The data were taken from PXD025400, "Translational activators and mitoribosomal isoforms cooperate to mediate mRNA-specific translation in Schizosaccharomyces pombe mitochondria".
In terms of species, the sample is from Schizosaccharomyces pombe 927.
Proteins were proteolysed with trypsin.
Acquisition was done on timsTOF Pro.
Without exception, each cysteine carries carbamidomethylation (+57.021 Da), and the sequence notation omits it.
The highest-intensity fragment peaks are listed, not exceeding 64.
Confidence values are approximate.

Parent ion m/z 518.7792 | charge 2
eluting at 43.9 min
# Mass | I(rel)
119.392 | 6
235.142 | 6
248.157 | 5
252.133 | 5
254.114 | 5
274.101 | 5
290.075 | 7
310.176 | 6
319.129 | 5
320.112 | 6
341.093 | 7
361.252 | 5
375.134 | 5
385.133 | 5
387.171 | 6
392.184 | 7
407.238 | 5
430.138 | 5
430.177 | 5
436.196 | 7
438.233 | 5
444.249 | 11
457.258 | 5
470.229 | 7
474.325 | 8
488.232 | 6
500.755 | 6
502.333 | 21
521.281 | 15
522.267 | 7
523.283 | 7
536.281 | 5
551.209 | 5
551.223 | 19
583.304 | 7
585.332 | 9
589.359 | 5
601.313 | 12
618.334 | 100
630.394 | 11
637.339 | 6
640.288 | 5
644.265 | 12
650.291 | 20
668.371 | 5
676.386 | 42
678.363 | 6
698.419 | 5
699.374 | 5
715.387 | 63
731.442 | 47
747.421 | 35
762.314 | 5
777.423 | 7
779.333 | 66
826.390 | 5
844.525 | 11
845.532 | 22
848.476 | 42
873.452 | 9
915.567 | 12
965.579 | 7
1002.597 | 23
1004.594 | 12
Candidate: STTASDILTK
Probability: 99%
Mods: none
Formula: C43H77N11O18
Backbone bonds with an ion: 7 of 9
Protein match: Putative thiosulfate sulfurtransferase, mitochondrial (SPAC4H3.07c, Q10215)
Neutral mass: 1035.544 Da
Order not shown by the fragments: S1-T2, T9-K10
What each peak is:
- y2, 248.157
- y3, 361.252
- y4, 474.325
- y5, 589.359
- y6, 676.386
- y7, 747.421
- y8, 848.476